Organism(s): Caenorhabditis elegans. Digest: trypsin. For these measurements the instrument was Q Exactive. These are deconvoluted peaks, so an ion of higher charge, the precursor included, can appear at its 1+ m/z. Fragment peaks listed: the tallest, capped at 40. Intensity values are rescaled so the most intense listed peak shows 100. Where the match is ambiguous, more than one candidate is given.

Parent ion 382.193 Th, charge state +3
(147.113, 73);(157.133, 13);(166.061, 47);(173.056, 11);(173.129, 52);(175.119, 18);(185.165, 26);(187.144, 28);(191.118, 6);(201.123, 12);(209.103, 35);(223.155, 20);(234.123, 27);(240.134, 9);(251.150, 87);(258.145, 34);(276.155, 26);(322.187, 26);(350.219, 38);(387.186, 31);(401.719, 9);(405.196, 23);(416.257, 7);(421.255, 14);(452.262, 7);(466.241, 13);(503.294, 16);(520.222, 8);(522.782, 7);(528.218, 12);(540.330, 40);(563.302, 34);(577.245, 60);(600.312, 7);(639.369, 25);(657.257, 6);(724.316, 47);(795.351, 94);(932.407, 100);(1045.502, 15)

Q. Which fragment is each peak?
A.
ion	m/z
y1 +K	147.113
y2 +E	276.155
y3 +E	405.196
y4 +D	520.222
y5 +G	577.245
y6 +F	724.316
y7 +A	795.351
y8 +H	932.407
y9 +I	1045.502
b3 +VIH	350.219
b4 +A	421.255
y2-H2O	258.145
y3-H2O	387.186
a2	185.165
internal GD	173.056
internal HA	209.103
internal IH-CO	223.155
internal IH	251.150
internal IHA	322.187

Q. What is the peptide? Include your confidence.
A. {"VIHAFGDEEK": 0.99}

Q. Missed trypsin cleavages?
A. Missed cleavages: none.

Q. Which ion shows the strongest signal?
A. The identity of the m/z 932.407 peak is y8: the last 8 residues (HAFGDEEK), charge 1+.

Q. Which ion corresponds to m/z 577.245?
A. At m/z 577.245 the ion is y5, which denotes the last 5 residues (GDEEK), charge 1+.

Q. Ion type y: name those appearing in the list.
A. y1, y2, y3, y4, y5, y6, y7, y8 and y9.